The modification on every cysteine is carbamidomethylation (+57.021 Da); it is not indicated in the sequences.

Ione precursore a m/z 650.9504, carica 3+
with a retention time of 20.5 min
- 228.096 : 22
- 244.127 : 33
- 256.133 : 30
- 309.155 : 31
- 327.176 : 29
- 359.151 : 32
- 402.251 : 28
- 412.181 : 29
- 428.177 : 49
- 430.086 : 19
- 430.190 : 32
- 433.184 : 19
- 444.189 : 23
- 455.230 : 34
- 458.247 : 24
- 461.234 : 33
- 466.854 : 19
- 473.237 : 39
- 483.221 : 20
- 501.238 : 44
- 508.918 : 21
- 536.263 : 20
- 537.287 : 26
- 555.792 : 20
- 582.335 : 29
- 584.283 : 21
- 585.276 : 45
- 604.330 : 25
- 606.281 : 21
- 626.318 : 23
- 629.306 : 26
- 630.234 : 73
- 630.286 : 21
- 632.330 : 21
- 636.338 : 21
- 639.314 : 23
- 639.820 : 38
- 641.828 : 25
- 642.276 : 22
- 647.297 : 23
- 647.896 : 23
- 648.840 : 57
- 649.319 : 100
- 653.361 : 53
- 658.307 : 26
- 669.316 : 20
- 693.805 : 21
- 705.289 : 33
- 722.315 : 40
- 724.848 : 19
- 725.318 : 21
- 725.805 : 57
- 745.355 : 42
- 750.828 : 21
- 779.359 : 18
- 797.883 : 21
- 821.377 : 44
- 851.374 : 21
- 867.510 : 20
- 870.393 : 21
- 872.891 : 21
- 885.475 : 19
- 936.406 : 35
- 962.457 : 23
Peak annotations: [(461.23, "y4"), (722.32, "y6"), (821.38, "y7"), (936.41, "y8"), (725.81, "y14(2+)"), (359.15, "b4"), (430.19, "b5"), (669.32, "b8"), (658.31, "y6-64"), (705.29, "y6-17"), (693.81, "y14-64(2+)"), (412.18, "b5-18"), (483.22, "b6-18"), (428.18, "internal PASGD")]
Proposed sequence: ASAEAAPASGDSDVNM(+15.99)QDAK [90%]
PTMs: oxidation on M16 | Explained intensity: 25% | Bond coverage: 8 of 19 | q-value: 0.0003 | Stretches of unproven order: A1-E4, P7-A8, S9-S12, N15-M16, Q17-K20

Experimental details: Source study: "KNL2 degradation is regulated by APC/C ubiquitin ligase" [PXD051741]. The sample comes from Arabidopsis thaliana. Sample details: extract: IgG bead affinity purification, in-gel tryptic digest. The protease used was trypsin. The instrument in this experiment was maXis.